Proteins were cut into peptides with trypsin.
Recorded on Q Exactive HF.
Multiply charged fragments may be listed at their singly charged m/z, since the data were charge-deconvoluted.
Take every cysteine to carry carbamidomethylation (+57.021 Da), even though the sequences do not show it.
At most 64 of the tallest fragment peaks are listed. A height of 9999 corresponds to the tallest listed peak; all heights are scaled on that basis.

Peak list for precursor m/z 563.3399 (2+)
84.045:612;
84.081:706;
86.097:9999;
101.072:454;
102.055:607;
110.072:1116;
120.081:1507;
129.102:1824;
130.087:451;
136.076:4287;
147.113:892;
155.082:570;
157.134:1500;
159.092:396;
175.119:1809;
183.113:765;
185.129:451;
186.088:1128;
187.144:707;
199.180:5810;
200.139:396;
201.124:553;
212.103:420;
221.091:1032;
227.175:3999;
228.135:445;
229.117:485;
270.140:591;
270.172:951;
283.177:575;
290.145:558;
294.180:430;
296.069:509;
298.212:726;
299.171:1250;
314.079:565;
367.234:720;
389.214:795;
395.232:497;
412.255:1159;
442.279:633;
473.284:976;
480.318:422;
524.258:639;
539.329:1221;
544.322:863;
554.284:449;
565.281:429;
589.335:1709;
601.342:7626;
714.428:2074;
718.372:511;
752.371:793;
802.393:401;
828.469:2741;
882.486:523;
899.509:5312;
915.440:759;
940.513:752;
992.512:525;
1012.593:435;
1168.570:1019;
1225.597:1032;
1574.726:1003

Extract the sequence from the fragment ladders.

The 2+ precursor ion, m/z 563.3399, has neutral mass 1124.665 Da.

y series, reading in from the C-terminus, initial value water plus a proton (19.018):
y1 175.119: +156.101 = R
y? 473.284: +298.165 = a gap, not read here
y? 544.322: +71.038 = A
y? 601.342: +57.020 = G
y? 714.428: +113.086 = L/I
y? 828.469: +114.041 = N
y? 899.509: +71.040 = A
y? 1012.593: +113.084 = L/I
Step from the last y ion to MH+: 113.08 = L/I

b ions, from the N-terminus, starting at a proton (1.007):
b2 227.175: +226.168 = a gap consistent with L/I + L/I
b3 298.212: +71.037 = A
b4 412.255: +114.043 = N

That gives LLANLGA(298.165 Da)R; these steps do not settle the rest. Each L may be isoleucine.

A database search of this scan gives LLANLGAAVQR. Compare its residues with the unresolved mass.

298.165 Da is AVQ, whose residues add up to 298.164.
Its calculated mass is 1124.667 Da, and the precursor gives 1124.665.

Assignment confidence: near certain, 99%
Peaks accounted for: 84.045 (imm(Q-17)) | 86.097 (imm(L/I)) | 101.072 (imm(Q)) | 157.134 (int(LA-28)) | 175.119 (y1) | 185.129 (int(LA)) | 186.088 (int(AN)) | 199.180 (a2) | 200.139 (int(NL-28)) | 227.175 (b2) | 228.135 (int(NL)) | 298.212 (b3) | 299.171 (int(LAN)) | 395.232 (b4-17) | 412.255 (b4) | 473.284 (y4) | 544.322 (y5) | 601.342 (y6) | 714.428 (y7) | 828.469 (y8) | 882.486 (y9-17) | 899.509 (y9) | 1012.593 (y10)